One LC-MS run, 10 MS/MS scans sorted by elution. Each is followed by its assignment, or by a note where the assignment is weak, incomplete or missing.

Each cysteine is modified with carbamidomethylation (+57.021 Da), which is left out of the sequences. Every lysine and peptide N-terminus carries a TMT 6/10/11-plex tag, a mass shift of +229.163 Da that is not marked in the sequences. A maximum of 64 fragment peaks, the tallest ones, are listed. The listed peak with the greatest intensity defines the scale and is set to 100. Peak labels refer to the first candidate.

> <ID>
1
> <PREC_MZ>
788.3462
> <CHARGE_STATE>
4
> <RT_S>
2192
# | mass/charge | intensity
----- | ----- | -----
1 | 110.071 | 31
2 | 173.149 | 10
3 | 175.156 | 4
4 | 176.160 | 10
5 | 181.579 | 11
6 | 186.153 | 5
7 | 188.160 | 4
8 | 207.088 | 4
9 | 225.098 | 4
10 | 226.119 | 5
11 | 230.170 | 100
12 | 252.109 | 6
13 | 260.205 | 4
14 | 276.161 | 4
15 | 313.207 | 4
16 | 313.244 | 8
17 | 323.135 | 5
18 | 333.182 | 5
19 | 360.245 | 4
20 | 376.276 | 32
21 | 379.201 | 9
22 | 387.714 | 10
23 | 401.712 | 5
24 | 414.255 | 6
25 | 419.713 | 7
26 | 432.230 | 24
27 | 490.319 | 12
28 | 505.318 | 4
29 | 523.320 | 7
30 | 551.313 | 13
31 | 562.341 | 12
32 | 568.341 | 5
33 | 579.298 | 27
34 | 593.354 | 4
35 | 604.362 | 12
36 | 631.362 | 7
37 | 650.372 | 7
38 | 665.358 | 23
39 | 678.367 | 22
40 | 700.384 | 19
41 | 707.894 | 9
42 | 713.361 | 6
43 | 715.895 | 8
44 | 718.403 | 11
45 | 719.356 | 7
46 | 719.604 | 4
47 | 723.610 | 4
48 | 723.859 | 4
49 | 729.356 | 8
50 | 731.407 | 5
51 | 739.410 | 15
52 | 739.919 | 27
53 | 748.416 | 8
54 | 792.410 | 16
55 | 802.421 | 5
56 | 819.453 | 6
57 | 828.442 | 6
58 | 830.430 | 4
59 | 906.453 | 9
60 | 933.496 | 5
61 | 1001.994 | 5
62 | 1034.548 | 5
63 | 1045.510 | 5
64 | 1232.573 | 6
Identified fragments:
  376.276 y1
  505.318 y2
  562.341 y3
  729.356 b4
  631.362 y4-98
  718.403 y5-98
  414.255 b2-64
  551.313 b3-64
  665.358 b4-64
  802.421 b5-64
  110.071 H immonium
  230.170 whole tag
Peptide matches:
1. M[+15.9949]THNHS[+79.9663]NNNNDNMKQSS[+79.9663]GEK	55%
2. M[+15.9949]THNHSNNNNDNMKQS[+79.9663]S[+79.9663]GEK	25%
3. M[+15.9949]THNHS[+79.9663]NNNNDNMKQS[+79.9663]SGEK	5%

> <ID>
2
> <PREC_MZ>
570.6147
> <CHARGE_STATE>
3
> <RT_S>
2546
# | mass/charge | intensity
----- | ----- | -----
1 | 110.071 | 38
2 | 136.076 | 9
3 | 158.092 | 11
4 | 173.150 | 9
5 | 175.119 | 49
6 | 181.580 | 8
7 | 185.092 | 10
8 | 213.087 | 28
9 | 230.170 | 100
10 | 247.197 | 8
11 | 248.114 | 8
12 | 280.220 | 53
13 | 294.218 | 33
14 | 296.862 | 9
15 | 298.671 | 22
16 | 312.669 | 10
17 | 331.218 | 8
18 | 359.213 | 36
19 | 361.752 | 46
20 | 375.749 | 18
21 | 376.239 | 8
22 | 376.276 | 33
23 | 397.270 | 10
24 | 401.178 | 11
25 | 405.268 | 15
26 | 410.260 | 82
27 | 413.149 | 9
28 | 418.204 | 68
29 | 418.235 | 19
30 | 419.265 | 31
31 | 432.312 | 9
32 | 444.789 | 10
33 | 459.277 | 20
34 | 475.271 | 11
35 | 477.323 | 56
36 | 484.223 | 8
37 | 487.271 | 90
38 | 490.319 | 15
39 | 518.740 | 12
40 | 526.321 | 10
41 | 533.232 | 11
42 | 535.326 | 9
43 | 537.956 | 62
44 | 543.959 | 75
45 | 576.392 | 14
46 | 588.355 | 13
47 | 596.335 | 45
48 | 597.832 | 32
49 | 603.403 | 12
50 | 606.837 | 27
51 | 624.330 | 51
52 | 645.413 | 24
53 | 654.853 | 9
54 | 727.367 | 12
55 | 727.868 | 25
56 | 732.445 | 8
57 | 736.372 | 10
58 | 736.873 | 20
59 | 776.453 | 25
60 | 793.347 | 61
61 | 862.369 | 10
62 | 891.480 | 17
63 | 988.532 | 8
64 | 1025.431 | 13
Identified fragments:
  175.119 y1
  418.204 y3
  533.232 y4
  793.347 y6
  294.218 b1(2+)
  375.749 b2(2+)
  158.092 y1-17
  401.178 y3-17
  862.369 y7-98
  1025.431 y8-98
  410.260 b3-98(2+)
  597.832 b6-98(2+)
  654.853 b7-98(2+)
  537.956 prec-98(3+)
  136.076 Y immonium
  230.170 whole tag
Peptide matches:
1. KYS[+79.9663]PYDNER	99%
PTMs: phosphorylation on S3 | Theoretical neutral mass: 1708.8227 Da | Error: -0.3 ppm | Share of listed intensity explained: 35%

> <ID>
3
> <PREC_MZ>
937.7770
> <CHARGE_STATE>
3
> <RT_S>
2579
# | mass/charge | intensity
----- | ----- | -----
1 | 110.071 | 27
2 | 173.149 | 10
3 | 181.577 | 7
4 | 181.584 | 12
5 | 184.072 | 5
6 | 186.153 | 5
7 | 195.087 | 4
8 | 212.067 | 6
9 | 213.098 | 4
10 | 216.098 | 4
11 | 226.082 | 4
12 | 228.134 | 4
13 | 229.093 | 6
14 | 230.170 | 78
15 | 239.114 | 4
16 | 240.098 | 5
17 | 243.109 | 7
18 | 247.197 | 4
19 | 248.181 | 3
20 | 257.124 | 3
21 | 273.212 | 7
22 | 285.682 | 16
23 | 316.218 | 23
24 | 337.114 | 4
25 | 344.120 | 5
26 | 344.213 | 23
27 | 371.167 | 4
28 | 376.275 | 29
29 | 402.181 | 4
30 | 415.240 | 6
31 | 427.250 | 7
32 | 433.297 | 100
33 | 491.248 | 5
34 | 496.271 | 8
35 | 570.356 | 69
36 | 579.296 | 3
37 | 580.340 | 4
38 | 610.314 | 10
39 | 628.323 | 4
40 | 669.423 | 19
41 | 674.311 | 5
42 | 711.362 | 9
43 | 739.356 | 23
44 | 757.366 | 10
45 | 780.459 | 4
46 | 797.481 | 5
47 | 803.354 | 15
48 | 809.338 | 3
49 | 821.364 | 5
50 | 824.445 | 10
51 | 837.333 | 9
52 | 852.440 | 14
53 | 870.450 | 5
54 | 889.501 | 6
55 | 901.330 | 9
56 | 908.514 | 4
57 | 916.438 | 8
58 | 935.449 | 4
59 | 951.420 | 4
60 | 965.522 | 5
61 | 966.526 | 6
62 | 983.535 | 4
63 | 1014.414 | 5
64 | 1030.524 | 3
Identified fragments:
  376.275 y1
  433.297 y2
  570.356 y3
  285.682 y3(2+)
  669.423 y4
  797.481 y5
  344.213 b1
  491.248 b2
  901.330 b5
  1014.414 b6
  780.459 y5-17
  908.514 y6-17
  427.250 b2-64
  674.311 b4-98
  803.354 b5-98
  837.333 b5-64
  916.438 b6-98
  316.218 a1
  195.087 int(HG)
  216.098 int(TN)
  228.134 int(IN)
  229.093 int(NN)
  243.109 int(NQ)
  257.124 int(QQ)
  344.120 int(NND)
  371.167 int(NQQ)
  110.071 H immonium
  230.170 whole tag
Peptide matches:
1. NM[+15.9949]S[+79.9663]NEIINNDNSTNQQVHGK	99%
PTMs: oxidation on M2 and phosphorylation on S3 | Theoretical neutral mass: 2810.3060 Da | Error: +1.1 ppm | Share of listed intensity explained: 68%

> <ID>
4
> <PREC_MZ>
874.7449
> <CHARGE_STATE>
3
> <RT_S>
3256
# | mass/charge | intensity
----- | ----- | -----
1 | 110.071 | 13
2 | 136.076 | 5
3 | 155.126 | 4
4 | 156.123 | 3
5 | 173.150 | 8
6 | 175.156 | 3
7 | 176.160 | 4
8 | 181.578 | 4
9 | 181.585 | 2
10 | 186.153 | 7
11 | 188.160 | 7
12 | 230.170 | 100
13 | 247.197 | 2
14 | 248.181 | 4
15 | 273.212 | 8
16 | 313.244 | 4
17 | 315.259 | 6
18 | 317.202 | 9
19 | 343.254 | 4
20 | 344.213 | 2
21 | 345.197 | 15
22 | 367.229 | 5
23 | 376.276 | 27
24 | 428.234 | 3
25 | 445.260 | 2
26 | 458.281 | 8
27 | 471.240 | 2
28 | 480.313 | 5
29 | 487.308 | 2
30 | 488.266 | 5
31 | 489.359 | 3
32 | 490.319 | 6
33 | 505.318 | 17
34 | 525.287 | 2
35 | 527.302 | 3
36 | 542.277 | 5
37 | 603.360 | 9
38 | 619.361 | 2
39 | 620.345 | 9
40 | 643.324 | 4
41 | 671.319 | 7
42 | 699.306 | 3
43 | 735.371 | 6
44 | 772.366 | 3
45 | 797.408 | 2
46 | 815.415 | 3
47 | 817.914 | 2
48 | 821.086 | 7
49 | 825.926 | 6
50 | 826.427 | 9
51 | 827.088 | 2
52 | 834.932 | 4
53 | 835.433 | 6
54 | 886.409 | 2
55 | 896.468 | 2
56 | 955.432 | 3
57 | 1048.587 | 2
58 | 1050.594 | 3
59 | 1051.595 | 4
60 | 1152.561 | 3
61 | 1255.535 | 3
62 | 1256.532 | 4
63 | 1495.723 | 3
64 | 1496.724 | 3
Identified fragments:
  376.276 y1
  505.318 y2
  620.345 y3
  735.371 y4
  603.360 y6(2+)
  345.197 b1
  487.308 y2-18
  428.234 b2-64
  542.277 b3-64
  671.319 b4-64
  317.202 a1
  230.170 whole tag
Peptide matches:
1. DM[+15.9949]NET[+79.9663]NSNADIKDDEK	50%
2. DM[+15.9949]NETNS[+79.9663]NADIKDDEK	40%

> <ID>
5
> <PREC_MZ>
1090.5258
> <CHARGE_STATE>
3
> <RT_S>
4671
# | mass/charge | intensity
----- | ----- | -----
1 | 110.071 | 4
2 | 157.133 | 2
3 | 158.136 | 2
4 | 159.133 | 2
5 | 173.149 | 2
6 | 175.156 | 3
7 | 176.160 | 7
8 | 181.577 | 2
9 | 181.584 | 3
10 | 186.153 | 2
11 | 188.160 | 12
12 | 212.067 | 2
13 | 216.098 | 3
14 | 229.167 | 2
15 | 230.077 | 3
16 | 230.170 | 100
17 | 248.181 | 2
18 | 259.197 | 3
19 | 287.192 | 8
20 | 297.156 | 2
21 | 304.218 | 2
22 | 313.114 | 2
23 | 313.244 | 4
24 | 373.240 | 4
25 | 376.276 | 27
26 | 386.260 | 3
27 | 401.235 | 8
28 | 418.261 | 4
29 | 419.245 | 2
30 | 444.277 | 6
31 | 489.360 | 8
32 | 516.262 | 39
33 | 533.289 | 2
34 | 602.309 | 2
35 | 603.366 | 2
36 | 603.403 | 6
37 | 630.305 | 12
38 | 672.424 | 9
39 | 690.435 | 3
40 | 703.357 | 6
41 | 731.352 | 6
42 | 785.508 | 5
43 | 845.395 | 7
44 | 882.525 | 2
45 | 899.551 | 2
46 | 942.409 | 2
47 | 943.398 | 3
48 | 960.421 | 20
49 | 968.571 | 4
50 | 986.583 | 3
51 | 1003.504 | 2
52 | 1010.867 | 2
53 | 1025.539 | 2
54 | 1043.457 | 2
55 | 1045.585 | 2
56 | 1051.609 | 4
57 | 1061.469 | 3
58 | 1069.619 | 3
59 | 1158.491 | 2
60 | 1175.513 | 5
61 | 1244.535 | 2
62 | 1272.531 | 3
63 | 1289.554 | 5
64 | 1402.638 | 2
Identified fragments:
  376.276 y1
  489.360 y2
  603.403 y3
  287.192 b1
  401.235 b2
  516.262 b3
  630.305 b4
  731.352 b5
  845.395 b6
  960.421 b7
  1061.469 b8
  1175.513 b9
  1289.554 b10
  1402.638 b11
  672.424 y4-98
  785.508 y5-98
  899.551 y6-98
  986.583 y7-98
  942.409 b7-18
  943.398 b7-17
  1043.457 b8-18
  1158.491 b9-17
  1272.531 b10-17
  259.197 a1
  373.240 a2
  602.309 a4
  703.357 a5
  216.098 int(NT)
  230.077 int(ND)
  230.170 whole tag
Peptide matches:
1. GNDNTNDTNNLS[+79.9663]SAKTSNIS[+79.9663]NLK	40%
2. GNDNTNDTNNLSS[+79.9663]AKTSNIS[+79.9663]NLK	30%
3. GNDNTNDTNNLSSAKT[+79.9663]SNIS[+79.9663]NLK	20%

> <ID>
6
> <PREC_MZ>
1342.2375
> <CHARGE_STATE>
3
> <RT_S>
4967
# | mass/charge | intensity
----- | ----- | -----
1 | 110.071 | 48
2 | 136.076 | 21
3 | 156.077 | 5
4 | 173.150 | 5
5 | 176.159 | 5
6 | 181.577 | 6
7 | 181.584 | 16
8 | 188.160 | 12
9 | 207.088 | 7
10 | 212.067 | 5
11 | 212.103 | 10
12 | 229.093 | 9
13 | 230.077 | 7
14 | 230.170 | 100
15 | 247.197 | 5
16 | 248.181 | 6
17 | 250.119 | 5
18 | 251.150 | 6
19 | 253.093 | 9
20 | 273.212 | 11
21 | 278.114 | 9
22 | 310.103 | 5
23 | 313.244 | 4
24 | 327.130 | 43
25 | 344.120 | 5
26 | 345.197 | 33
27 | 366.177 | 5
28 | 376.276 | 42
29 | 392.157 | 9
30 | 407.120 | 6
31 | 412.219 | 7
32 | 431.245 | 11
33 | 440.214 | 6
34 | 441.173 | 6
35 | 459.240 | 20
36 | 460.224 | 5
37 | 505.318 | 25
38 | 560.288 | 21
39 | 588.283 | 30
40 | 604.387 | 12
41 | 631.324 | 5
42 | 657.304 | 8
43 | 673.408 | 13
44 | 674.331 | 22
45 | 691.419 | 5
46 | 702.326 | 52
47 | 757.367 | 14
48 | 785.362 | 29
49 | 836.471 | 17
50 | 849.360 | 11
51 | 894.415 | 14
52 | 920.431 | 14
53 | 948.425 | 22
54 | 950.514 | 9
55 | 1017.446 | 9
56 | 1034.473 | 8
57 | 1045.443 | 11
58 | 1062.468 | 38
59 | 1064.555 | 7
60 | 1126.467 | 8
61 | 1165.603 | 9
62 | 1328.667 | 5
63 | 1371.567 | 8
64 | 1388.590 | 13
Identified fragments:
  376.276 y1
  505.318 y2
  604.387 y3
  345.197 b1
  459.240 b2
  588.283 b3
  702.326 b4
  849.360 b5
  1126.467 b7
  673.408 y4-98
  836.471 y5-98
  950.514 y6-98
  1064.555 y7-98
  1165.603 y8-98
  1328.667 y9-98
  785.362 b5-64
  948.425 b6-64
  1062.468 b7-64
  1388.590 b10-64
  431.245 a2
  560.288 a3
  674.331 a4
  212.103 int(NP)
  229.093 int(NN)
  230.077 int(ND)
  250.119 int(YN-28)
  251.150 int(IH)
  278.114 int(YN)
  327.130 int(PND)
  366.177 int(DIH)
  392.157 int(NNY)
  440.214 int(PNDI)
  441.173 int(NYY)
  110.071 H immonium
  136.076 Y immonium
  230.170 whole tag
Peptide matches:
1. DNENM[+15.9949]YNPNDIHNNNYNNYYTNNYS[+79.9663]VEK	99%
PTMs: oxidation on M5 and phosphorylation on S25 | Theoretical neutral mass: 4023.7049 Da | Error: -3.5 ppm | Share of listed intensity explained: 77%

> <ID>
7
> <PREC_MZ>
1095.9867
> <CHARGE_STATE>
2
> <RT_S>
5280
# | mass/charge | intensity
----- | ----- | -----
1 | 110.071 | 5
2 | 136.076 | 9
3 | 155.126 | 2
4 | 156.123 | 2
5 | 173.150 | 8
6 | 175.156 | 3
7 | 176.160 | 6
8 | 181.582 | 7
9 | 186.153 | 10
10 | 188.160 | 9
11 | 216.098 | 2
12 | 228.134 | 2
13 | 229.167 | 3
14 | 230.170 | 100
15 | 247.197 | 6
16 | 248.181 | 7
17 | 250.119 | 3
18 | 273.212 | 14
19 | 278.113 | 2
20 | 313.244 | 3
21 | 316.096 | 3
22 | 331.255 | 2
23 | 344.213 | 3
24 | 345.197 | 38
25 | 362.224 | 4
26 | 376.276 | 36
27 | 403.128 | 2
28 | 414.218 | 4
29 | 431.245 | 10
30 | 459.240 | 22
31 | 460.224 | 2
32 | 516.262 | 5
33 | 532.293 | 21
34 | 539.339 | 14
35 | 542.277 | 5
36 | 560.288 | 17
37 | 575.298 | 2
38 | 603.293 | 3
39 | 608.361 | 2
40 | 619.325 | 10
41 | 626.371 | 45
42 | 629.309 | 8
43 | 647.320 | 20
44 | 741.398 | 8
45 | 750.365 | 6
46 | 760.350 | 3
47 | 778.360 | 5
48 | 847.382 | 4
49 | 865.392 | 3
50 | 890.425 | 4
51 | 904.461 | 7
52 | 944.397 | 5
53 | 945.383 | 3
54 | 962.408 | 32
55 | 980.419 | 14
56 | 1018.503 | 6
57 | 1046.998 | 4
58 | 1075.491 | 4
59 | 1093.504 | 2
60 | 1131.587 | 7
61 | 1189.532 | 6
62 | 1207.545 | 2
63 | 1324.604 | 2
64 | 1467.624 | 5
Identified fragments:
  376.276 y1
  539.339 y2
  626.371 y3
  741.398 y4
  904.461 y5
  1018.503 y6
  1131.587 y7
  345.197 b1
  459.240 b2
  560.288 b3
  647.320 b4
  778.360 b5
  608.361 y3-18
  542.277 b3-18
  629.309 b4-18
  760.350 b5-18
  847.382 b6-98
  962.408 b7-98
  1075.491 b8-98
  1189.532 b9-98
  1467.624 b11-98
  431.245 a2
  532.293 a3
  619.325 a4
  750.365 a5
  1046.998 prec-98(2+)
  216.098 int(NT)
  228.134 int(IN)
  250.119 int(NY-28)
  278.113 int(NY)
  136.076 Y immonium
  230.170 whole tag
Peptide matches:
1. DNTSMS[+79.9663]DINYDSYK	99%
PTMs: phosphorylation on S6 | Theoretical neutral mass: 2189.9594 Da | Error: -0.2 ppm | Share of listed intensity explained: 76%

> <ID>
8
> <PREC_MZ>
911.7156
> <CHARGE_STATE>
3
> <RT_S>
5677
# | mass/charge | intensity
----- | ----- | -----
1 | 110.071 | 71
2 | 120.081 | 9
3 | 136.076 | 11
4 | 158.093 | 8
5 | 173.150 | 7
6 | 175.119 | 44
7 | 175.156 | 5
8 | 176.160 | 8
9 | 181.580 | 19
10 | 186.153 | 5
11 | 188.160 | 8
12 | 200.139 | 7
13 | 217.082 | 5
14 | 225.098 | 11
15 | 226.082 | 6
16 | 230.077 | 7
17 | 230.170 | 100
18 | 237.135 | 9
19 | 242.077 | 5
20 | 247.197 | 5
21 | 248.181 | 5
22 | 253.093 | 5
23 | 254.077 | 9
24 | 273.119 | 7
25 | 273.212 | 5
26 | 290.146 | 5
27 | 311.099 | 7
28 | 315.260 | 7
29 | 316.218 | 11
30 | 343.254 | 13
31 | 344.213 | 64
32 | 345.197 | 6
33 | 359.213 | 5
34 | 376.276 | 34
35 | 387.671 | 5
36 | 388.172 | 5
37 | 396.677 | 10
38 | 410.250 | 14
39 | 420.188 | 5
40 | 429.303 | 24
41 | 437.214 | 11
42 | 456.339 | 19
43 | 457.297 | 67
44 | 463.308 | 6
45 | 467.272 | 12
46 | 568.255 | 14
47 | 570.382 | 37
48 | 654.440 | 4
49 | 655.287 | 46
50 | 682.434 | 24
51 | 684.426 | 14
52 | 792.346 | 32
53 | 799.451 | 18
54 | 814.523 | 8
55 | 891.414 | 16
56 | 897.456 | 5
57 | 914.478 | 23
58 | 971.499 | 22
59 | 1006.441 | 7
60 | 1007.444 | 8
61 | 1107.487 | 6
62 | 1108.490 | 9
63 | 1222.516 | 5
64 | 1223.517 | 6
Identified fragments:
  175.119 y1
  290.146 y2
  437.214 y3
  568.255 y4
  655.287 y5
  792.346 y6
  396.677 y6(2+)
  891.414 y7
  1006.441 y8
  1107.487 y9
  1222.516 y10
  344.213 b1
  457.297 b2
  570.382 b3
  684.426 b4
  799.451 b5
  914.478 b6
  971.499 b7
  158.093 y1-17
  273.119 y2-17
  420.188 y3-17
  387.671 y6-18(2+)
  897.456 b6-17
  316.218 a1
  429.303 a2
  217.082 int(DT)
  225.098 int(HS)
  230.077 int(ND)
  237.135 int(VH)
  110.071 H immonium
  120.081 F immonium
  230.170 whole tag
  1007.444 y8 13C
  1223.517 y10 13C
Peptide matches:
1. NILNDDGSS[+79.9663]DGNDTDVHSMFDR	55%
2. NILNDDGS[+79.9663]SDGNDTDVHSMFDR	40%

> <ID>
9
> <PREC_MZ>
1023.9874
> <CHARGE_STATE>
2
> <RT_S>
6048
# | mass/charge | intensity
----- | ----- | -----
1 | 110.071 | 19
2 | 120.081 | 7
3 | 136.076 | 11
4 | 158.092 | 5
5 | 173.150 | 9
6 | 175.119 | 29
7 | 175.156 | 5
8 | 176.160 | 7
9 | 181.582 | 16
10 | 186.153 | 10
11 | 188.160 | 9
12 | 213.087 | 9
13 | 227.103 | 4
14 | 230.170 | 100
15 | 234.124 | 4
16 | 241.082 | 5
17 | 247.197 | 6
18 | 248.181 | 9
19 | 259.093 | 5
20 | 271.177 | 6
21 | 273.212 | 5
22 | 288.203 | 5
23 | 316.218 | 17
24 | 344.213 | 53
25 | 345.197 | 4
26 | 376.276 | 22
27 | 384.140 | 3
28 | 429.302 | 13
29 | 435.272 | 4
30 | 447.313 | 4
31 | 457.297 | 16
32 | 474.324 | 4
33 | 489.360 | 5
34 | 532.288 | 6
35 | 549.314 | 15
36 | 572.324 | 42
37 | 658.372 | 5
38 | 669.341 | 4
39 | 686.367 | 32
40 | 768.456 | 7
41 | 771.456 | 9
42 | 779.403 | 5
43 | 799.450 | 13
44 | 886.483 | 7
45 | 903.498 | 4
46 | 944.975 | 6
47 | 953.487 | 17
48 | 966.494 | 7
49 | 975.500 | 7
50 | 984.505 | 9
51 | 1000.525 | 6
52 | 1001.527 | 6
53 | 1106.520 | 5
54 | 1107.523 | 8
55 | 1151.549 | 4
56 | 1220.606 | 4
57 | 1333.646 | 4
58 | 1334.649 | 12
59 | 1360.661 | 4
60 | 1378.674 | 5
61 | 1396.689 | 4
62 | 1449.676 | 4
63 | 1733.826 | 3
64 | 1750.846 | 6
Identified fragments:
  175.119 y1
  288.203 y2
  435.272 y3
  549.314 y4
  779.403 y6
  344.213 b1
  457.297 b2
  572.324 b3
  686.367 b4
  799.450 b5
  886.483 b6
  1000.525 b7
  158.092 y1-17
  271.177 y2-17
  532.288 y4-17
  669.341 b4-17
  316.218 a1
  429.302 a2
  658.372 a4
  771.456 a5
  120.081 F immonium
  230.170 whole tag
  1001.527 b7 13C
Peptide matches:
1. NLDNISNTS[+79.9663]TENFLR	75%
2. NLDNISNT[+79.9663]STENFLR	20%

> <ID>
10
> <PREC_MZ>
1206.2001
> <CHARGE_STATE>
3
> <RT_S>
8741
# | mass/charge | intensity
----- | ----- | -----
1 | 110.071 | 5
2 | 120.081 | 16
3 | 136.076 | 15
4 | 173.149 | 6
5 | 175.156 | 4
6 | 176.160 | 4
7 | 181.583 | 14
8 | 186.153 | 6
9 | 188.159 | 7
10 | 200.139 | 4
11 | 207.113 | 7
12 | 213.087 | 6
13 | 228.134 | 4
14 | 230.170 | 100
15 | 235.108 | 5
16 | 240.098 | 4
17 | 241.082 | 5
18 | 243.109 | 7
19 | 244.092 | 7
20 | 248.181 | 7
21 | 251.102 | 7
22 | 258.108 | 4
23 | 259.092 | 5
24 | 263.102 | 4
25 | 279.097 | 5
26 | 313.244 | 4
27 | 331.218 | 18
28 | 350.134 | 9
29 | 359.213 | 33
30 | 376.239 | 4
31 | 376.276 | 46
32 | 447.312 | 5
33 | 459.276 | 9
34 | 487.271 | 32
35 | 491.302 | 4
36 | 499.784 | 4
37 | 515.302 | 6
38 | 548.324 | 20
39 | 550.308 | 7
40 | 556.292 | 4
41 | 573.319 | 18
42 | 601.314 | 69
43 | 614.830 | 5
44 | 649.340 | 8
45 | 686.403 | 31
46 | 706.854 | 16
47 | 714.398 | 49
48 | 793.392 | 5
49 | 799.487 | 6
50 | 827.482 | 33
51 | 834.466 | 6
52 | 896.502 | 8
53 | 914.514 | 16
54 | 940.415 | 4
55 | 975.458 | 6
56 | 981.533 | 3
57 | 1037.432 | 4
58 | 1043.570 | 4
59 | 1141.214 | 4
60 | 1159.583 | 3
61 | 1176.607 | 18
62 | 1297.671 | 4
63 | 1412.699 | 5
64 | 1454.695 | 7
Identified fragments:
  376.276 y1
  491.302 y2
  548.324 y3
  499.784 y6(2+)
  550.308 y7(2+)
  614.830 y8(2+)
  359.213 b1
  487.271 b2
  601.314 b3
  714.398 b4
  827.482 b5
  914.514 b6
  1176.607 b8
  1454.695 b10
  834.466 y5-17
  981.533 y6-17
  1297.671 y9-98
  649.340 y9-98(2+)
  1412.699 y10-98
  706.854 y10-98(2+)
  896.502 b6-18
  1043.570 b7-18
  1159.583 b8-17
  331.218 a1
  459.276 a2
  573.319 a3
  686.403 a4
  799.487 a5
  200.139 int(NL-28)
  207.113 int(SF-28)
  228.134 int(NL)
  235.108 int(SF)
  240.098 int(QE-18)
  243.109 int(QN)
  244.092 int(DQ)
  251.102 int(DY-28)
  258.108 int(QE)
  263.102 int(FD)
  279.097 int(DY)
  350.134 int(SFD)
  120.081 F immonium
  136.076 Y immonium
  230.170 whole tag
Peptide matches:
1. EQNLLSFDYDQEIS[+79.9663]DDS[+79.9663]ETFFRGDK	90%
2. EQNLLSFDY[+79.9663]DQEISDDS[+79.9663]ETFFRGDK	5%
PTMs: phosphorylation on S14 and phosphorylation on S17 | Theoretical neutral mass: 3615.5737 Da | Error: +1.3 ppm | Share of listed intensity explained: 86%

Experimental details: This sample is of Plasmodium falciparum 3D7 origin. Conditions of this sample: strain: 3D7 DiCre PP7-HA:loxP; material: schizonts (saponin-lysed parasite pellet); medium: RPMI 1640 with Albumax II in human erythrocytes; extract: SMOAC phosphopeptide enrichment, basic reversed-phase fractionation; tmt channels: vehicle (DMSO) vs rapamycin-induced PP7 disruption, 5 each; fraction: fraction 4. Enzyme used for proteolysis: trypsin. Instrument: Orbitrap Eclipse (fragmentation by HCD).